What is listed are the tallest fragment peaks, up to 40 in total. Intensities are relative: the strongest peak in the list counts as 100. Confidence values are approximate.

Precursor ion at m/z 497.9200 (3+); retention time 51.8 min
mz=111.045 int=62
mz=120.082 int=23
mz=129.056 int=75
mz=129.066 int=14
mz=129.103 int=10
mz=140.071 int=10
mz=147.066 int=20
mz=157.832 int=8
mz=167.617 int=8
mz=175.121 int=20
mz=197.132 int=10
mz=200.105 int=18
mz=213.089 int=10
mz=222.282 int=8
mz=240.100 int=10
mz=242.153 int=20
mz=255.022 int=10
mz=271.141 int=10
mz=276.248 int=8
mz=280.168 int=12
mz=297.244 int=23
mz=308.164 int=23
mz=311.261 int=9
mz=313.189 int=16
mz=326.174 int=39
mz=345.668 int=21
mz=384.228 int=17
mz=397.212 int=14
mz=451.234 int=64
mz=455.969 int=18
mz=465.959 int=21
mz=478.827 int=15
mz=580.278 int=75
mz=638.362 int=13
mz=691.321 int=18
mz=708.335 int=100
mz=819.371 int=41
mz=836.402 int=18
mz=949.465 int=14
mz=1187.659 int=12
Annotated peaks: y1 +R 175.121; y3 +FQ(deam) 451.234; y4 +E 580.278; y5 +Q 708.335; y6 +Q 836.402; y5-NH3 691.321; y5-H2O(2+) 345.668; y6-NH3 819.371; b2-H2O 213.089; b3-H2O 326.174; b4-H2O 397.212; b6-H2O 638.362; int(AQ) 200.105; int(QL) 242.153; int(LAQ) 313.189; Imm-F 120.082
Leading candidate: ETLAQLQQEFQ(deam)R (prob. 90%)
Modified residues: deamidation on Q11
Elemental formula: C64H102N18O23
Bond coverage: 5 of 11
Taxon: Homo sapiens
Measured neutral mass: 1490.738 Da
Order not fixed by the main ion series: E1-L6, F10-Q11

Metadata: Species: Homo sapiens. Protease: trypsin. The method of fragmentation was HCD.